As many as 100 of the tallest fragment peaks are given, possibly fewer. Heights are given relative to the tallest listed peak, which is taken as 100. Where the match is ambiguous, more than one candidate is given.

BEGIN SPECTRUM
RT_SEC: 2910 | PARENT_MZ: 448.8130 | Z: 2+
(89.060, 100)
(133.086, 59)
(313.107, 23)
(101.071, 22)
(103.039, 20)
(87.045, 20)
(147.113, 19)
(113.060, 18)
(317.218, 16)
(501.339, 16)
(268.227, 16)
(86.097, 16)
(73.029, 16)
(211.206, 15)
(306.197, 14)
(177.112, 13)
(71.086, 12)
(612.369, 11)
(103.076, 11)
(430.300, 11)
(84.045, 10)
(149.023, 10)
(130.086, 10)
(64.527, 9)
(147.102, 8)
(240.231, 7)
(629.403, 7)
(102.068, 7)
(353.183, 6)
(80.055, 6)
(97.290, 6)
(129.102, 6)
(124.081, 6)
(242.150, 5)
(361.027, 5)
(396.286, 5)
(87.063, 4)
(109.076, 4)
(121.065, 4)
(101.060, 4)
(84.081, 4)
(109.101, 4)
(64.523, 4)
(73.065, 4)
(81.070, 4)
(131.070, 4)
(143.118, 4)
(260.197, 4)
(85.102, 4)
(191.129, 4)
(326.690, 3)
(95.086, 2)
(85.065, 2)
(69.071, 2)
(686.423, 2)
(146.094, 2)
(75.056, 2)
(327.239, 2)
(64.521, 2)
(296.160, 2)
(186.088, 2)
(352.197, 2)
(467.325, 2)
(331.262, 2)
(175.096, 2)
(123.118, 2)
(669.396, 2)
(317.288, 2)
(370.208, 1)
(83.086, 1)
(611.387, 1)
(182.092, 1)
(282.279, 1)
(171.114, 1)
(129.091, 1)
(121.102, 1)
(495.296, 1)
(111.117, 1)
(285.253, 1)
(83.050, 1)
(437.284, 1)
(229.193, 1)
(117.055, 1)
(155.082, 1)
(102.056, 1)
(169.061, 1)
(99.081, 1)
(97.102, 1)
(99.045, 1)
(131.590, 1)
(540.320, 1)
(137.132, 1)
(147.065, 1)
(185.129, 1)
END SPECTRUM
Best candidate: (+210.20)-GQALGIK
ID confidence: 90%
Close rivals: none found
Formula: C44H81N9O10
Monoisotopic mass: 895.6106 Da
Precursor error: +0.9 ppm
Share of listed intensity explained: 28%
Source protein: Protein 4.2 (EPB42, P16452)
Location: 2-8
Organism: Homo sapiens
Observed mass: 895.611 Da
Residues whose order the peaks leave open: none
Annotation:
| m/z | ion |
|---|---|
| 101.07 | immonium Q |
| 147.11 | y1 |
| 317.22 | y3 |
| 501.34 | y5 |
| 268.23 | b1 |
| 86.10 | immonium L/I |
| 612.37 | y6-NH3 |
| 430.30 | y4 |
| 84.05 | immonium Q-NH3 |
| 130.09 | y1-NH3 |
| 240.23 | a1 |
| 629.40 | y6 |
| 129.10 | y1-H2O |
| 242.15 | internal ALG |
| 396.29 | b2 |
| 84.08 | immonium K-NH3 |
| 260.20 | y2 |
| 467.33 | b3 |
| 370.21 | internal QALG |

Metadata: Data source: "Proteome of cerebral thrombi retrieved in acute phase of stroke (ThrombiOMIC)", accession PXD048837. organism=Homo sapiens. Sample conditions: material: cerebral thrombus; clinical group: acute ischemic stroke with large vessel occlusion; treatment: mechanical thrombectomy; extract: gel portion 130-40 kDa, in-gel tryptic digest. Enzyme: trypsin. MS instrument: Q Exactive | fragmentation: HCD.